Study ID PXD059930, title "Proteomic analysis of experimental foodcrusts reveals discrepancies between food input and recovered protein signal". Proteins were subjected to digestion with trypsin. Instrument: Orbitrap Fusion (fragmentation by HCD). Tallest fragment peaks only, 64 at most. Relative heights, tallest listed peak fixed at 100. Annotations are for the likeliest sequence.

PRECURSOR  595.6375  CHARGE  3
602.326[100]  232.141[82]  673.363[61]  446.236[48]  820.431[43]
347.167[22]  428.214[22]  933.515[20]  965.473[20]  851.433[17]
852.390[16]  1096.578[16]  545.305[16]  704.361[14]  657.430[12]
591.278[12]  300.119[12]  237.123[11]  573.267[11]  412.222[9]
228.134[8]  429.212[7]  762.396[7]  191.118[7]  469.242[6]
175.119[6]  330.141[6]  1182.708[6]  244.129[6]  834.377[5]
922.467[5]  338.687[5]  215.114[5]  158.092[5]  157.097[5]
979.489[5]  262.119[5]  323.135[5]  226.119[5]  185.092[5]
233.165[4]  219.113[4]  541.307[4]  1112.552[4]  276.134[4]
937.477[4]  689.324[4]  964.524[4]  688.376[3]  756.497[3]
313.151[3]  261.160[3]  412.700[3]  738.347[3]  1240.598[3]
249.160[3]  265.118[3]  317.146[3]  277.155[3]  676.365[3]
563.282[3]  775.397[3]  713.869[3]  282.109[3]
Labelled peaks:
175.119 y1
232.141 y2
347.167 y3
446.236 y4
545.305 y5
602.326 y6
673.363 y7
820.431 y8
933.515 y9
1096.578 y10
713.869 y13++
762.396 y14++
262.119 b3
689.324 b7
852.390 b8
965.473 b9
1240.598 b12
158.092 y1-NH3
215.114 y2-NH3
330.141 y3-NH3
429.212 y4-NH3
834.377 b8-H2O
937.477 a9
157.097 int. GV
185.092 int. PS
191.118 int. FA-CO
219.113 int. FA
228.134 int. AGV
233.165 int. LF-CO
244.129 int. DK
249.160 int. YL-CO
261.160 int. LF
276.134 int. FAG
277.155 int. YL
282.109 int. PSD-H2O
300.119 int. PSD
428.214 int. PSDK
591.278 int. PSDKY
704.361 int. PSDKYL
Potential peptides:
1) GGFPSDKYLFAGVVDGR (99%)
Modifications: none; Formula: C82H121N21O24; Theoretical neutral mass: 1783.8893 Da; Precursor error: +0.7 ppm; Matched intensity: 82%; Taxon: Beta vulgaris; Residues whose order the peaks leave open: G1-F3, S5-K7